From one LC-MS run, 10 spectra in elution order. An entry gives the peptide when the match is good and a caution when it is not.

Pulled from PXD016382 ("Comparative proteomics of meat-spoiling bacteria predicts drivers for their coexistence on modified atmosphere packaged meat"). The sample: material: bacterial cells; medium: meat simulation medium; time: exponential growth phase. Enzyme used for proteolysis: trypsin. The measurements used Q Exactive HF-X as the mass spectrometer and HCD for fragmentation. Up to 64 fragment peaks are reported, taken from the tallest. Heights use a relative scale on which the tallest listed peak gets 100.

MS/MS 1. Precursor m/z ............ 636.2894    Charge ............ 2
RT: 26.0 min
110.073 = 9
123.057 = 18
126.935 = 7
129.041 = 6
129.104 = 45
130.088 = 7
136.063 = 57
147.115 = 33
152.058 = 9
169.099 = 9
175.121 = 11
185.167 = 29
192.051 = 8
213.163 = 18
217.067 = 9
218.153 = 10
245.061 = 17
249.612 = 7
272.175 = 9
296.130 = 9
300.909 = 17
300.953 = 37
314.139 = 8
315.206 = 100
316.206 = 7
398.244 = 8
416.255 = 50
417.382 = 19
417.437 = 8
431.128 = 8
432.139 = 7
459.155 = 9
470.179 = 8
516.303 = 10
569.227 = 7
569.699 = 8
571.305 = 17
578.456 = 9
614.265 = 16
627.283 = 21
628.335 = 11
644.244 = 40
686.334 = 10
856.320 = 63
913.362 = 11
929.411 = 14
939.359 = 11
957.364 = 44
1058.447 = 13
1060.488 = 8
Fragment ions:
129.104  y1-H2O
130.088  y1-NH3
147.115  y1
169.099  internal-PA
217.067  a2
218.153  y2
245.061  b2
314.139  internal-PDT
315.206  y3
398.244  y4-H2O
416.255  y4
459.155  b4
627.283  prec-H2O++
628.335  y6
644.244  b6
856.320  b8
939.359  b9-H2O
957.364  b9
Top candidate: M(+15.99)D(-18.01)VDANPDTPAK, 85%; else M(+15.99)DVD(-18.01)ANPDTPAK, 5%
Precursor error: +11.2 ppm

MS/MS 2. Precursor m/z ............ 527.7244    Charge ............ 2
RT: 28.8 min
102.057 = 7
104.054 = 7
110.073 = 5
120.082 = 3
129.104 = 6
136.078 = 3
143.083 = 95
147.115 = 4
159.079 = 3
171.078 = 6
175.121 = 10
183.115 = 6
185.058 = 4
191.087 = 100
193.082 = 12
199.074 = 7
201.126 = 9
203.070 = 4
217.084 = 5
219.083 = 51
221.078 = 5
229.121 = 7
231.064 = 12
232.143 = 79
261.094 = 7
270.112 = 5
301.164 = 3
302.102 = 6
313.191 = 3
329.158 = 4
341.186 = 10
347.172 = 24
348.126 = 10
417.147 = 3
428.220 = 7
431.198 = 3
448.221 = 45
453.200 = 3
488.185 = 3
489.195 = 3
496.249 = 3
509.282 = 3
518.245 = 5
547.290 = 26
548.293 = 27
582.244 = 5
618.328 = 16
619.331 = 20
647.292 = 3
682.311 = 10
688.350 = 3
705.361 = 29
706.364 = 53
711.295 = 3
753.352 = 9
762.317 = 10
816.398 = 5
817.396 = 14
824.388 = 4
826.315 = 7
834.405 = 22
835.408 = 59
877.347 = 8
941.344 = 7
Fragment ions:
102.057  Imm-E
120.082  Imm-F
129.104  y1-H2O
147.115  y1
203.070  a2
231.064  b2
302.102  b3
496.249  y4
682.311  y6
753.352  y7
824.388  y8
Top candidate: DDAAGESFDK, 55%; else DDAAGEAYDK, 10%; else something else, 35%

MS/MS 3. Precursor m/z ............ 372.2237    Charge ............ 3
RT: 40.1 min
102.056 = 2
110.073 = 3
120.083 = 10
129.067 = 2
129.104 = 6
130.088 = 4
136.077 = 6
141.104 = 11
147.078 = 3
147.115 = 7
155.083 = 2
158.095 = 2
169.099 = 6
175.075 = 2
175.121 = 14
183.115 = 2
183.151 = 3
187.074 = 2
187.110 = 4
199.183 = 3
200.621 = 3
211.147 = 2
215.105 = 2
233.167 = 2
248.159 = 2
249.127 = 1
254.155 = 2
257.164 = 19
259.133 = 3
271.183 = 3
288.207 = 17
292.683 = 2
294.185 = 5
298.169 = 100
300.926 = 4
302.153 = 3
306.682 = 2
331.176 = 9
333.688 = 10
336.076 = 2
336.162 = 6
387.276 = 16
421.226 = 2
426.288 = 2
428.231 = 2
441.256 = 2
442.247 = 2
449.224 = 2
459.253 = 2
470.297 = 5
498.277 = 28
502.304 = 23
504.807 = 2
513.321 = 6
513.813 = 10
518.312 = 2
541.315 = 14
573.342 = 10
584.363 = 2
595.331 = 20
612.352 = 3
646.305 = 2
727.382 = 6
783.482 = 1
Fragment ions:
147.078  a2
158.095  y1-NH3
175.075  b2
175.121  y1
183.151  internal-PL-CO
187.074  internal-AD
187.110  internal-DV-CO
211.147  internal-PL
215.105  internal-DV
271.183  y2-NH3
288.207  y2
298.169  b6-NH3++
306.682  b6++
331.176  b3
387.276  y3
428.231  b4
470.297  y8++
502.304  y4
504.807  y9-H2O++
513.321  a5
513.813  y9++
541.315  b5
573.342  y5
584.363  a6
595.331  b6-NH3
612.352  b6
727.382  b7
783.482  y7
Top candidate: SSRPLADVLR via the M+1 peak, 99%
Source protein: MarR family transcriptional regulator (KIJ07_01160, A0ABS7V0Z6) | Residues: 123-132

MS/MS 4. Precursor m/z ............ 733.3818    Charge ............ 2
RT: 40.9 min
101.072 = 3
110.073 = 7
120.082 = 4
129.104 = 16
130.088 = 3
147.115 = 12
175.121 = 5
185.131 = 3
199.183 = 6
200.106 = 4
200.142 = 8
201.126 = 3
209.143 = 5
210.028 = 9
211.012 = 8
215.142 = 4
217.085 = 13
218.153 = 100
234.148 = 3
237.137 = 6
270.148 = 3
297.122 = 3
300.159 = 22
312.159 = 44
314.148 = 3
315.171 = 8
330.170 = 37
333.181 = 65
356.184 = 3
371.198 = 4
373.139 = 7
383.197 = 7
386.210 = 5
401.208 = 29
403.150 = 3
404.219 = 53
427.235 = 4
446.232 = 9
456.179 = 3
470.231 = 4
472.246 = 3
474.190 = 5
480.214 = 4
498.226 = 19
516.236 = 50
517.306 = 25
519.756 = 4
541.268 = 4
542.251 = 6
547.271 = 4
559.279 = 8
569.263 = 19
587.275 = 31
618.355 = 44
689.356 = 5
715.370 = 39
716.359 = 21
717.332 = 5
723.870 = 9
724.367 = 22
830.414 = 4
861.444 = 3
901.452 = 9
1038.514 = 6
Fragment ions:
101.072  a1
110.073  Imm-H
175.121  y1
200.106  b2
297.122  b3-NH3
314.148  b3
427.235  b4
519.756  y8++
547.271  b5-NH3
717.332  y5
723.870  prec-H2O++
724.367  prec-NH3++
830.414  y6
901.452  y7
1038.514  y8
Top candidate: QANLHALYEYSR via the M+1 peak, 60%; else something else, 40%

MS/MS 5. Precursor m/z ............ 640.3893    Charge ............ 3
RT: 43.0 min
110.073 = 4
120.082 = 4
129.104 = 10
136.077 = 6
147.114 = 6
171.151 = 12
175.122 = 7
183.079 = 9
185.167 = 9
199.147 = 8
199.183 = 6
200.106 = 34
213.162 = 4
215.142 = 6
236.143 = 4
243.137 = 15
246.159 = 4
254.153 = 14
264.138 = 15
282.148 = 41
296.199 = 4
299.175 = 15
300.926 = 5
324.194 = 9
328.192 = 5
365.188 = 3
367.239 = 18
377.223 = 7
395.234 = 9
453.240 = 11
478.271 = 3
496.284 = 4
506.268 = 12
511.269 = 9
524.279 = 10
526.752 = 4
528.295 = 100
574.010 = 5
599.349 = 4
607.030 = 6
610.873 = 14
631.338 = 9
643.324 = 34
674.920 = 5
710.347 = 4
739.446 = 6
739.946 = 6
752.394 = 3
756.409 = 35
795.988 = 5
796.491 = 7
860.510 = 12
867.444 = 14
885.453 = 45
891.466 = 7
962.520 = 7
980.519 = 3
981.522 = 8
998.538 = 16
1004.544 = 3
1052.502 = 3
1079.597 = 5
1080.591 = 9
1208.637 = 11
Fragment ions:
171.151  a2
175.122  y1
199.147  b2
243.137  y4-NH3++
328.192  b3
574.010  y15+++
599.349  y5
607.030  y16+++
610.873  y11++
674.920  y12++
739.446  y13++
739.946  y13++ 13C
795.988  y14++
796.491  y14++ 13C
860.510  y15++
Top candidate: VVELEKPQAIVIPGNRR via the M+1 peak, 90%

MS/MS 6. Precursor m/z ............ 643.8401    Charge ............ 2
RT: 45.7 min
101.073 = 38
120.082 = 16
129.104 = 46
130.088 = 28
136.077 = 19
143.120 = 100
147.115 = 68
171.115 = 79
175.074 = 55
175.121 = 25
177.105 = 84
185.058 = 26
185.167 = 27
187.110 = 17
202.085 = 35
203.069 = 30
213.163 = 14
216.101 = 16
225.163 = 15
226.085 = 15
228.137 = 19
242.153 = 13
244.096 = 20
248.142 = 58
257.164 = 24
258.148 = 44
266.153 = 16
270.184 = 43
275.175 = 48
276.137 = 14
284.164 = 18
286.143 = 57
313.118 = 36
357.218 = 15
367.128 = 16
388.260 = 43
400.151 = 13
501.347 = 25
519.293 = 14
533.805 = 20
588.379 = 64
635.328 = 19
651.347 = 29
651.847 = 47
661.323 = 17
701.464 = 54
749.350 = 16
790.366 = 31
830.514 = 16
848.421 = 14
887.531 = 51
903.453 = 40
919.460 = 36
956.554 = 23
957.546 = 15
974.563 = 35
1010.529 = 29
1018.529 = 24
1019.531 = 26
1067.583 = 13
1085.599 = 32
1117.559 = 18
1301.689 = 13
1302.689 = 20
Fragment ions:
101.073  Imm-Q
129.104  y1-H2O
130.088  y1-NH3
147.115  y1
175.074  a2
185.058  b2-H2O
203.069  b2
257.164  y2-H2O
258.148  y2-NH3
275.175  y2
313.118  b3-H2O
388.260  y3
400.151  b4
501.347  y4
533.805  y10-H2O++
588.379  y5
635.328  prec-NH3++
701.464  y6
830.514  y7
887.531  y8
956.554  y9
1067.583  y10-NH3
Top candidate: DSQS(-18.01)GELSLLQK, 30%; else DS(-18.01)QSGELSLLQK, 25%; else D(-18.01)SQSGELSLLQK, 25%; else something else, 20%

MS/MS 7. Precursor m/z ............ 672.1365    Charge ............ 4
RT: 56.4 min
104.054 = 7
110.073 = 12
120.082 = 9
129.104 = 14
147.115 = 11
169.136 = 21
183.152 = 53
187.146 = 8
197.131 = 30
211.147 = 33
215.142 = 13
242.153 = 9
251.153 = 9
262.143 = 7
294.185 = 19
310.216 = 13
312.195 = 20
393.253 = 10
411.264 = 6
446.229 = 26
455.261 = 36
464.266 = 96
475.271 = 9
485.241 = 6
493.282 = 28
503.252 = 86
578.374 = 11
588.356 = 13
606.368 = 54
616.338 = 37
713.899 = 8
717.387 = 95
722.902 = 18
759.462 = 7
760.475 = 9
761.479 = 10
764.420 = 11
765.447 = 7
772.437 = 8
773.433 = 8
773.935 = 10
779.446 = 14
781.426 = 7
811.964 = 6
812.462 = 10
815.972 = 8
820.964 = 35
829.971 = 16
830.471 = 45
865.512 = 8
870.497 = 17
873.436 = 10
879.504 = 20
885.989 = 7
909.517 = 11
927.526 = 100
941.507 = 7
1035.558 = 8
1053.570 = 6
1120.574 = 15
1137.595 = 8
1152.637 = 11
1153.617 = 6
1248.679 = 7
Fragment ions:
110.073  Imm-H
129.104  y1-H2O
147.115  y1
169.136  internal-PV-CO
183.152  internal-LP-CO
197.131  internal-PV
211.147  internal-LP
215.142  a2
251.153  internal-LH
262.143  y2
294.185  internal-PLT-H2O
310.216  internal-PVI
312.195  internal-PLT
411.264  internal-PVIT
446.229  y4
455.261  y9-H2O++
464.266  y9++
475.271  b4-H2O
485.241  y5-H2O
493.282  b4
503.252  y5
578.374  a5
588.356  b5-H2O
606.368  b5
616.338  y6
713.899  b13-H2O++
717.387  y7
722.902  b13++
772.437  b7-H2O
779.446  b14++
812.462  y8-H2O
820.964  b15-H2O++
829.971  b15++
830.471  y8
870.497  b16-H2O++
879.504  b16++
909.517  y9-H2O
927.526  y9
1120.574  b10
1248.679  b11
Top candidate: ELLHLPSTNDKPVITVPLTLGPSDK via the M+1 peak, 99%
Source protein: 3-dehydroquinate dehydratase (KII88_07785, A0AB35G0G2) | Residues: 5-29

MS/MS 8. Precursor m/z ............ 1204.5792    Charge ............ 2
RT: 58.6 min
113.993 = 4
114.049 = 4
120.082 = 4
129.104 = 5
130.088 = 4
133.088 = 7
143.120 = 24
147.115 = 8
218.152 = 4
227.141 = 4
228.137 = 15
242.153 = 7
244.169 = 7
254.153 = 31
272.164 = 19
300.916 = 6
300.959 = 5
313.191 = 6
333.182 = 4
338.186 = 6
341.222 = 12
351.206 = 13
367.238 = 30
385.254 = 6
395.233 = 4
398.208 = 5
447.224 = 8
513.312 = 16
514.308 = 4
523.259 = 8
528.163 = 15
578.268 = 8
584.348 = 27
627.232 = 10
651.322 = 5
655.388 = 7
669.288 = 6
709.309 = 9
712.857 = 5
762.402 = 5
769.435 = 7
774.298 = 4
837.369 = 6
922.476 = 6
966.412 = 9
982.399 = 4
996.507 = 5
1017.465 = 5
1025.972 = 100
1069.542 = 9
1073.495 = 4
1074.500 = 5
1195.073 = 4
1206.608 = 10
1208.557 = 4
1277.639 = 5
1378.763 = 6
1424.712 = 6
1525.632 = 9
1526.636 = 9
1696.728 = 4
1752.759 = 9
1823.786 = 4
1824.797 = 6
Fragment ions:
242.153  b2
338.186  y2
395.233  b4-NH3
669.288  y5
1073.495  y8
1074.500  y8 13C
Top candidate: QLGLADQYSDEIYQISEDYR via the M+2 peak, 30%; else LLDRNMMIESMHFPSDMAAAK, 10%; else something else, 60%

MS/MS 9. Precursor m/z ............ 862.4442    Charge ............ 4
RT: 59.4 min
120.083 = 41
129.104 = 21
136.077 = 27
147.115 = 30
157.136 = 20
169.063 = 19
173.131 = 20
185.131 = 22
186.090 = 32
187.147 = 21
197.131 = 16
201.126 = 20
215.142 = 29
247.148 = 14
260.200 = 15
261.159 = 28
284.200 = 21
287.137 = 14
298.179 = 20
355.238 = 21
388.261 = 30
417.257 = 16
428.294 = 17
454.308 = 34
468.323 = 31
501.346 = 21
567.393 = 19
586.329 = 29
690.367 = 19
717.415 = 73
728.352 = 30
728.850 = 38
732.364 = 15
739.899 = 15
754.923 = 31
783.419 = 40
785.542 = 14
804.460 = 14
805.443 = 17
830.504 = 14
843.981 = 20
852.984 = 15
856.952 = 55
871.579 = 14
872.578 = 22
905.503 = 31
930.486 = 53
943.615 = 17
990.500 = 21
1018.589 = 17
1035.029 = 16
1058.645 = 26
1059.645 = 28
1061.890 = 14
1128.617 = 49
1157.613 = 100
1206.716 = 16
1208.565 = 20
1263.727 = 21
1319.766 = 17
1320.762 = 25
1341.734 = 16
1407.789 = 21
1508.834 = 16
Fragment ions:
120.083  Imm-F
129.104  y1-H2O
136.077  Imm-Y
147.115  y1
157.136  a2
185.131  b2
261.159  y3
586.329  y6
690.367  y14++
728.352  b13-H2O++
728.850  b13-H2O++ 13C
739.899  y15++
783.419  y16++
856.952  y17++
930.486  y18++
1128.617  y11
Top candidate: IAYIVHNTDTEESLFFSVGGHPAFNLPLDGGK via the M+1 peak, 85%; else something else, 15%

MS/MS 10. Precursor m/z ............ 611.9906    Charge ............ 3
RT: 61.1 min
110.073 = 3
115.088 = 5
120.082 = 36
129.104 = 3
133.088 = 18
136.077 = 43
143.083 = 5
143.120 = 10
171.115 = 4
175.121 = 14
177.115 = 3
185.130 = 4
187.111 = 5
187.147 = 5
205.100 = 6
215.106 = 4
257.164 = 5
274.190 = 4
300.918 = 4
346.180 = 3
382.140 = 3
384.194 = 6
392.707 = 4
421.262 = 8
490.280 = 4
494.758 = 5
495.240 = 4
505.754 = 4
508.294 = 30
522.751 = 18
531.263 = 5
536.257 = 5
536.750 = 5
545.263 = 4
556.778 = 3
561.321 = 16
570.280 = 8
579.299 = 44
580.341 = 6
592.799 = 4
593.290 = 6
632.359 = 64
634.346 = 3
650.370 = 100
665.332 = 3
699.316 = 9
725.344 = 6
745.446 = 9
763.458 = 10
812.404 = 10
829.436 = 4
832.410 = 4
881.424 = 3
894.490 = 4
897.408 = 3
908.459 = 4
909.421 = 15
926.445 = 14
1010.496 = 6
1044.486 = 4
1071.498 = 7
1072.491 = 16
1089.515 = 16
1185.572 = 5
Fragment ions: no ion series assigned
Top candidate: unassigned